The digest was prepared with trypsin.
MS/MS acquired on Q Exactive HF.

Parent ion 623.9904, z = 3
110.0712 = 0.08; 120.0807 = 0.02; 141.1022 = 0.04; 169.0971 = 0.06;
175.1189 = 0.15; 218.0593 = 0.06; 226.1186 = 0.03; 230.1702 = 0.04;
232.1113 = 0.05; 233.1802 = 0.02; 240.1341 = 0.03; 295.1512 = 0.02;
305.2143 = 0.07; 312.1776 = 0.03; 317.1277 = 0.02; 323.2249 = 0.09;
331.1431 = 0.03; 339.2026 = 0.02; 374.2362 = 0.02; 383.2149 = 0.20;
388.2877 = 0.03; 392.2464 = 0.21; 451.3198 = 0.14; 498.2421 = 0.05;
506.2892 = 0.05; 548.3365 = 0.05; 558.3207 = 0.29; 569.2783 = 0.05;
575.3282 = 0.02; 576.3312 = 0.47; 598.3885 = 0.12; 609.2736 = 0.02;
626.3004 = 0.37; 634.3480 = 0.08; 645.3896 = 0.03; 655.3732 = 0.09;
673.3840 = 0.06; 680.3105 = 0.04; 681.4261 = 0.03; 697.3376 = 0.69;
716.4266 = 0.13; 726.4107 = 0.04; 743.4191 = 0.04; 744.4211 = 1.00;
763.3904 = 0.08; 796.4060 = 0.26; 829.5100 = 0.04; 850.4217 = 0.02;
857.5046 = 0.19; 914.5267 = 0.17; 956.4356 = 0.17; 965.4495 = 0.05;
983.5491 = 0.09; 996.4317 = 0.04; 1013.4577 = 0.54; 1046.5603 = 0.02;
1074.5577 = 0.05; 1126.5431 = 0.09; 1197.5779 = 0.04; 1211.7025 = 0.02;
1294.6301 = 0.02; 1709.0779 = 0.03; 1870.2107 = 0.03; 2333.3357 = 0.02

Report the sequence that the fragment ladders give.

The precursor sits at m/z 623.9904 with charge 3+, so the neutral mass is 1868.949 Da.

Take water plus a proton (19.018) as the start and read the y series from the C-terminus:
y1 175.1189: +156.1011 = R
y2 312.1776: +137.0587 = H
y3 383.2149: +71.0373 = A
y4 498.2421: +115.0272 = D
y5 569.2783: +71.0362 = A
y6 626.3004: +57.0221 = G
y7 697.3376: +71.0372 = A
y8 796.4060: +99.0684 = V
y9 956.4356: +160.0296 = C(+57.02)
y10 1013.4577: +57.0221 = G
y11 1126.5431: +113.0854 = L/I
y12 1197.5779: +71.0348 = A
y13 1294.6301: +97.0522 = P
Taking the last y ion from MH+ leaves 575.33 = perhaps D + R, after taking off the terminal +304.21 (order unknown)

b ladder from the N-terminus, baseline proton = 1.007:
b1 392.2464: +391.2391 = S with the terminal +304.21
b3 576.3312: +184.0848 = perhaps P + S (order unknown)
b4 673.3840: +97.0528 = P
b5 744.4211: +71.0371 = A
b6 857.5046: +113.0835 = L/I
b7 914.5267: +57.0221 = G
b8 1074.5577: +160.0310 = C(+57.02)

So far the sequence reads (tmtpro)-S[184.0848]PALGC(cam)VAGADAHR, with masses in place of the unread parts. L stands for leucine or isoleucine, which have the same mass.

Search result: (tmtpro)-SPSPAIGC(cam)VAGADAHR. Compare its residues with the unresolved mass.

184.0848 = PS (calculated 184.085)
Whole peptide: calculated 1868.949 Da, measured 1868.949.

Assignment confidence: 99%
Labelled peaks: 175.1189 y1 | 312.1776 y2 | 383.2149 y3 | 498.2421 y4 | 569.2783 y5 | 626.3004 y6 | 697.3376 y7 | 796.4060 y8 | 956.4356 y9 | 1013.4577 y10 | 1126.5431 y11 | 1197.5779 y12 | 1294.6301 y13 | 392.2464 b1 | 576.3312 b3 | 673.3840 b4 | 744.4211 b5 | 857.5046 b6 | 914.5267 b7 | 1074.5577 b8 | 295.1512 y2-NH3 | 609.2736 y6-NH3 | 680.3105 y7-NH3 | 996.4317 y10-NH3 | 558.3207 b3-H2O | 655.3732 b4-H2O | 726.4107 b5-H2O | 548.3365 a3 | 645.3896 a4 | 716.4266 a5 | 829.5100 a6 | 1046.5603 a8 | 141.1022 internal PA-CO | 169.0971 internal PA | 218.0593 internal GC(cam) | 317.1277 internal GC(cam)V | 331.1431 internal IGC(cam) | 339.2026 internal PAIG | 110.0712 immonium H | 305.2143 intact tag